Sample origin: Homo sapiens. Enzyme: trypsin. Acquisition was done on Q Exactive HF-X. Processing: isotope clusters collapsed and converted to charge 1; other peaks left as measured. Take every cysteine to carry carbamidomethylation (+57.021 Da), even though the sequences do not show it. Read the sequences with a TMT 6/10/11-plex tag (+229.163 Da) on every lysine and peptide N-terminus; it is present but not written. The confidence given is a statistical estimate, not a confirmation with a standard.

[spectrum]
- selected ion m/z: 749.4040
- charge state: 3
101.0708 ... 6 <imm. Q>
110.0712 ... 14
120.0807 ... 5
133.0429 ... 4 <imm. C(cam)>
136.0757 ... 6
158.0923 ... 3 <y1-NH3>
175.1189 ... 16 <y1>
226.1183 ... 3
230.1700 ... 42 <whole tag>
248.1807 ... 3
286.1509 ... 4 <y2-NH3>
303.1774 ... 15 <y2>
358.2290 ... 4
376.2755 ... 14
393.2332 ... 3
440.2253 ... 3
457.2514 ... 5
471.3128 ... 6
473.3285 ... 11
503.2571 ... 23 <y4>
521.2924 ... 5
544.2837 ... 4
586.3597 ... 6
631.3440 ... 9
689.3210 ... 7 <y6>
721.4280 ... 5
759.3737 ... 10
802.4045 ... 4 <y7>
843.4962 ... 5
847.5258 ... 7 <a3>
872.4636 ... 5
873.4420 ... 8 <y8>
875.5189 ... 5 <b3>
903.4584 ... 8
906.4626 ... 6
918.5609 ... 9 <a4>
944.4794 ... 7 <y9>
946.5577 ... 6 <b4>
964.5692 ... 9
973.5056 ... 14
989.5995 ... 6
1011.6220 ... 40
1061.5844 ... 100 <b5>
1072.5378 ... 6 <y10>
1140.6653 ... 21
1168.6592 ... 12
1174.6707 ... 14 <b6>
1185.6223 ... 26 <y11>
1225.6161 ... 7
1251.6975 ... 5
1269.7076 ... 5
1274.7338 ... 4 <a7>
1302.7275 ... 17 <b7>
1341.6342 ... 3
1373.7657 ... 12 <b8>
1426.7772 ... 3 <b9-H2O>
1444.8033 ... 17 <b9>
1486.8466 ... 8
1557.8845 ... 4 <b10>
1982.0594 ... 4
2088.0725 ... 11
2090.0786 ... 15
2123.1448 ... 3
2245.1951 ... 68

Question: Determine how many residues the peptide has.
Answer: Length: 16 residues.

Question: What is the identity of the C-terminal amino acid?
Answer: Arginine [R].

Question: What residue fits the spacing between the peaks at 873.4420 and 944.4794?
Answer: The match is alanine (A): gap 71.0374, residue mass 71.0371.

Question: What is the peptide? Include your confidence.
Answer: KQCAN[Deamidated]LQAAIADAEQR
Chance of being right: 98%

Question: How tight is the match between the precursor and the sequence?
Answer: The theoretical m/z is 749.4036, which gives an error of +0.5 ppm.

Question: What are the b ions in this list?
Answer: b3, b4, b5, b6, b7, b8, b9 and b10.

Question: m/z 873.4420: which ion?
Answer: The ion observed at m/z 873.4420 is y8. It represents the last 8 residues (AIADAEQR), charge 1+.